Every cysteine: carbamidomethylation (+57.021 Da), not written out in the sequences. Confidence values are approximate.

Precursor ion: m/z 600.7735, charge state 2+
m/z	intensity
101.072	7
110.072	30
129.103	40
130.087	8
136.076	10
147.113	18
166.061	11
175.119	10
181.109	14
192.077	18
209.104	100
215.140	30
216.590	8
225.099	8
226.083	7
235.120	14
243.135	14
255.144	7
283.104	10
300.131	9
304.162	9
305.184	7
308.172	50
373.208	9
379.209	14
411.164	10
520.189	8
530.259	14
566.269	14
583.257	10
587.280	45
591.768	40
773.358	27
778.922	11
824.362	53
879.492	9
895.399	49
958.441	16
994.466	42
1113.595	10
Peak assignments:
175.12 y1 +R
304.16 y2 +E
530.26 y4 +PE
587.28 y5 +G
773.36 y6 +W
958.44 y8 +GQ
300.13 b3 +QNG
225.10 b2-H2O
226.08 b2-NH3
283.10 b3-NH3
411.16 b4-NH3
101.07 a1
591.77 p-H2O²⁺
ID: QNGQWGPEER (high, 99%)
Chemical formula: C50H73N17O18 | Theoretical neutral mass: 1199.5319 Da | Error: +0.4 ppm | Intensity explained: 26% | Cleavages seen: 7 of 9 | Source protein: Galectin-9 (Lgals9, O08573) | Measured neutral mass: 1199.532 Da

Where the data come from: The sample was sourced from Mus musculus. The sample: genotype: wild type; health: healthy. Digestion enzyme: trypsin. For these measurements the instrument was Q Exactive HF-X and fragmentation was done by HCD.